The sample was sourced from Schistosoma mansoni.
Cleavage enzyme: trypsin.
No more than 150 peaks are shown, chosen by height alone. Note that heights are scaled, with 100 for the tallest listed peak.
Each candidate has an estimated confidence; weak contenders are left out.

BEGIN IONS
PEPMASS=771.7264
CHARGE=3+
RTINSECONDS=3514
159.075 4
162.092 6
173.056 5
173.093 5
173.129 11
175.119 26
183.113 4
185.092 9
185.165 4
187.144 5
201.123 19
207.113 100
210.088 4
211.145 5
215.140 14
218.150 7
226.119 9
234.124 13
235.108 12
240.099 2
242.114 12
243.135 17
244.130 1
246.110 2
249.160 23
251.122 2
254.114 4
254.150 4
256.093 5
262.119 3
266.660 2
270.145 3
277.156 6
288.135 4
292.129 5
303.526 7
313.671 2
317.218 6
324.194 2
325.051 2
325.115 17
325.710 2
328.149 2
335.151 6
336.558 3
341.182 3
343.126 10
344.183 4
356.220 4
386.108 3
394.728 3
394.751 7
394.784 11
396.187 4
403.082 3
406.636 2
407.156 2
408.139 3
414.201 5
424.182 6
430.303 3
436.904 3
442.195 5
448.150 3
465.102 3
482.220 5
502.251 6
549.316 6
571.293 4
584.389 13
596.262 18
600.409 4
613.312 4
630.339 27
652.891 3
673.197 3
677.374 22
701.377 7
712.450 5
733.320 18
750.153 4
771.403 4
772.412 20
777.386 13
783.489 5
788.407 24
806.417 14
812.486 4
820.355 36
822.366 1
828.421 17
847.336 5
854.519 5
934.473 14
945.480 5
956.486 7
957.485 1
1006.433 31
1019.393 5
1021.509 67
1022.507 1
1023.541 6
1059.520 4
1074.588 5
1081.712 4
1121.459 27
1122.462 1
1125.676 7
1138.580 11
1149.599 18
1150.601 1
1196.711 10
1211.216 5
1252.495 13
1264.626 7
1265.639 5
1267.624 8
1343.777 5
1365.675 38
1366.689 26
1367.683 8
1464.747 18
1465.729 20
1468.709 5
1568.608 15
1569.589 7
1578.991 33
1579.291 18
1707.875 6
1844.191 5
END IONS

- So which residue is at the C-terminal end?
  Arginine, written R.

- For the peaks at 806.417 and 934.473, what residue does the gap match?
  Measured gap 128.056 versus residue mass 128.059: a match to glutamine (Q).

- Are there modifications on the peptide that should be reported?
  No, there is none to report.

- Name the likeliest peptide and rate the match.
  - SFGTTLEIVTDKSQEGAQFVR, probability 99%

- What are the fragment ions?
  175.119: y1
207.113: a2
235.108: b2
292.129: b3
344.183: internal TLE
356.220: internal LEI
502.251: y9-H2O++
549.316: y4
677.374: y6
788.407: y7-H2O
806.417: y7
934.473: y8
1021.509: y9
1022.507: y9 M+1
1149.599: y10
1150.601: y10 M+1
1264.626: y11
1265.639: y11 M+1
1365.675: y12
1366.689: y12 M+1
1367.683: y12 M+2
1464.747: y13

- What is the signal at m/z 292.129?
  For m/z 292.129, the assignment is b3: the first 3 residues (SFG), charge 1+.